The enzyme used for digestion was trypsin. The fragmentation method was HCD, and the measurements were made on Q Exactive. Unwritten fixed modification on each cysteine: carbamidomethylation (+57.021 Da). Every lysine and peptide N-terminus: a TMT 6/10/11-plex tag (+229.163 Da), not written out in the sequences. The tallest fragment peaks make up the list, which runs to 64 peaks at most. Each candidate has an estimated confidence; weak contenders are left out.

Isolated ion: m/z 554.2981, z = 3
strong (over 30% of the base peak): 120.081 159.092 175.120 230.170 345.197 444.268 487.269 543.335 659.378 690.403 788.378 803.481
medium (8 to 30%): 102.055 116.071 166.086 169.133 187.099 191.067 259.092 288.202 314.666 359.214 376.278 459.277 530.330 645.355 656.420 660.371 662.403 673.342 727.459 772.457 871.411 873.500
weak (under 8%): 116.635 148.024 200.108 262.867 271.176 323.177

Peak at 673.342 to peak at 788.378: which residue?
Observed difference: 115.036. Matching residue: aspartate (D). Residue mass: 115.027.

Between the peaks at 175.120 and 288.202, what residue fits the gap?
Gap: 113.082 | Match: leucine or isoleucine (L/I) | Residue mass: 113.084

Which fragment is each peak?
102.055 [E immonium] | 159.092 [W immonium] | 175.120 [y1] | 230.170 [cleaved tag] | 271.176 [y2-NH3] | 288.202 [y2] | 359.214 [b1] | 459.277 [a2] | 487.269 [b2] | 530.330 [y4] | 645.355 [a3] | 659.378 [y5] | 673.342 [b3] | 772.457 [y6] | 788.378 [b4] | 871.411 [b5-H2O] | 873.500 [y7]

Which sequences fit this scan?
EQWDTIEELIR (very strong, 99%)

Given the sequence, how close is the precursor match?
Since the calculated m/z is 554.2963, the error works out to +3.2 ppm.

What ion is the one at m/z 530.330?
The peak at m/z 530.330 is y4: the last 4 residues (ELIR), charge 1+.

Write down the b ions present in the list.
b1, b2, b3 and b4.

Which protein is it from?
2,4-dienoyl-CoA reductase [(3E)-enoyl-CoA-producing], mitochondrial (DECR1, Q16698), residues 320 to 330.